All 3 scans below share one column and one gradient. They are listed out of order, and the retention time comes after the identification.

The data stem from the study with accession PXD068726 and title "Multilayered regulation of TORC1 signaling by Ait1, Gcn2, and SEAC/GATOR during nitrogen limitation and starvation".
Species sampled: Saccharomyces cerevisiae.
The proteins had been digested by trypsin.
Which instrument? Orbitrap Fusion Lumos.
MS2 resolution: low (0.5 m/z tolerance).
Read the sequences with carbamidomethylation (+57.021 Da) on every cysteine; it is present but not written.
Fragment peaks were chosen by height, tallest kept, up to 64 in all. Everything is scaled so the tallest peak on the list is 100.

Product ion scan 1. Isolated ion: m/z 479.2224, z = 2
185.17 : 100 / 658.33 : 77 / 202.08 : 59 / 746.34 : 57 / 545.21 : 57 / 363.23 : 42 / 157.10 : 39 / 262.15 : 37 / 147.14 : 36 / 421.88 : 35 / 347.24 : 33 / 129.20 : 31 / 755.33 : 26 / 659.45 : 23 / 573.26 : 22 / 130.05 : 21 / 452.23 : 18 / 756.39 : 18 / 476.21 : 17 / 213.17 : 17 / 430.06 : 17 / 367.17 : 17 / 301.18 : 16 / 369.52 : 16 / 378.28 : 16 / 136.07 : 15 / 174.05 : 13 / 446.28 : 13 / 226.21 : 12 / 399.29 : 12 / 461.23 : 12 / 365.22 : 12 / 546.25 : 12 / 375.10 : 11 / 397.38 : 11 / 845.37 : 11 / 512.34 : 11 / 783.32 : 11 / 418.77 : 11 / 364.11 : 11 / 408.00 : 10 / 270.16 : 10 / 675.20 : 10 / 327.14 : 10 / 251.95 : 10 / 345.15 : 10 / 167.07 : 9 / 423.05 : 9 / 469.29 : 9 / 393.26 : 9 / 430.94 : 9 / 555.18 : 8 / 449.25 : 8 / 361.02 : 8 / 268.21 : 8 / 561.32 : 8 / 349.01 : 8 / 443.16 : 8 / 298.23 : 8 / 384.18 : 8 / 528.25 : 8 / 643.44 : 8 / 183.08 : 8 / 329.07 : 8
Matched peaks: 147.14 y1, 262.15 y2, 363.23 y3, 476.21 y4, 643.44 y5, 756.39 y6, 202.08 b2, 129.20 y1-H2O, 545.21 y5-H3PO4, 658.33 y6-H3PO4, 185.17 b2-NH3, 298.23 b3-NH3, 384.18 b4-H3PO4, 174.05 a2, 364.11 y3 M+1, 546.25 y5-H3PO4 M+1, 659.45 y6-H3PO4 M+1
Rank 1: SNLS(ph)LTDK
ID confidence: near certain
RT (min): 72.4

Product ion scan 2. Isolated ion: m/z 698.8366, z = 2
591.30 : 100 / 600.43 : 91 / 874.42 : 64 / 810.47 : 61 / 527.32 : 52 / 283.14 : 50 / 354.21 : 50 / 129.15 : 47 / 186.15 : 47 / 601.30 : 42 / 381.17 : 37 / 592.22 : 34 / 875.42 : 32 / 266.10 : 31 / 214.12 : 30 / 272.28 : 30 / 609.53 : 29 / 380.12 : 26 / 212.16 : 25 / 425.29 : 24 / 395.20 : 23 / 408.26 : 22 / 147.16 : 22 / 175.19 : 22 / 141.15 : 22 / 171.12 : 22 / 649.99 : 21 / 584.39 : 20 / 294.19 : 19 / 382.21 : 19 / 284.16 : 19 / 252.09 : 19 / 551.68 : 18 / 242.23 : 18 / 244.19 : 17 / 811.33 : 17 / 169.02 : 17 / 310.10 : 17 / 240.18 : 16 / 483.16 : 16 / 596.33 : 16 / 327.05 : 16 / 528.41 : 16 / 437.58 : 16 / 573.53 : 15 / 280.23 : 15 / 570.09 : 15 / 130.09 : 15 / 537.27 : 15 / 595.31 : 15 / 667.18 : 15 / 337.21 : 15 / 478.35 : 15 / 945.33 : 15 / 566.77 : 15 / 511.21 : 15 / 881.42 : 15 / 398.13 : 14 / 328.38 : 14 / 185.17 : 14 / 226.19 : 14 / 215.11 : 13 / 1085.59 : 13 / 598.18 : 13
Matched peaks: 147.16 y1, 294.19 y2, 395.20 y3, 591.30 y5, 874.42 y8, 214.12 b2, 381.17 b3, 129.15 y1-H2O, 1085.59 y11-H3PO4, 283.14 b3-H3PO4, 354.21 b4-H3PO4, 425.29 b5-H3PO4, 186.15 a2, 649.99 parent-H3PO4²⁺, 592.22 y5 M+1, 875.42 y8 M+1
Rank 1: NVS(ph)AAPSVPVTM(ox)K
ID confidence: near certain
RT (min): 84.6

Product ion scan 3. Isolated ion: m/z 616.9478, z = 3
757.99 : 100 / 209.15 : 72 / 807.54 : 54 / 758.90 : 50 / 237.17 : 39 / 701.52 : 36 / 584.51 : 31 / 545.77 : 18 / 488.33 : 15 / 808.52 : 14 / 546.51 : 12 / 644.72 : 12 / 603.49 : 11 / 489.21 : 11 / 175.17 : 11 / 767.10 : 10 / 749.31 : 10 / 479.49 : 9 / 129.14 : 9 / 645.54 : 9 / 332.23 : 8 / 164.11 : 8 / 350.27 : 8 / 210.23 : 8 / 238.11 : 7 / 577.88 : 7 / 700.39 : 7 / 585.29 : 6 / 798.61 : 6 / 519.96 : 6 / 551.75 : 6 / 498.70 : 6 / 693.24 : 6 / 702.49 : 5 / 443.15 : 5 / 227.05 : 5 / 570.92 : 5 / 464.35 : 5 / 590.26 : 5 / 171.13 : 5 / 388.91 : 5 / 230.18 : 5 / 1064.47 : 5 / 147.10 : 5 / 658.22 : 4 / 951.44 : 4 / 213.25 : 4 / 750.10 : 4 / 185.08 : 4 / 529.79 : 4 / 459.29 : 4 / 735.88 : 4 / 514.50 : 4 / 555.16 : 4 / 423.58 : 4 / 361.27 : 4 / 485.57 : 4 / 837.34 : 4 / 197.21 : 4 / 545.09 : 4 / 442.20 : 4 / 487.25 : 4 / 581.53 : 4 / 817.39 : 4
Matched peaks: 175.17 y1, 459.29 y3, 230.18 y3²⁺, 488.33 y7²⁺, 545.77 y8²⁺, 603.49 y9²⁺, 237.17 b2, 350.27 b3, 700.39 y5-NH3, 479.49 y7-H2O²⁺, 644.72 y10-H3PO4²⁺, 701.52 y11-H3PO4²⁺, 757.99 y12-H3PO4²⁺, 332.23 b3-H2O, 388.91 b7-H3PO4²⁺, 209.15 a2, 584.51 parent-H3PO4³⁺
Rank 1: HVIIT(ph)DDEEEEQRR
ID confidence: near certain
RT (min): 64.3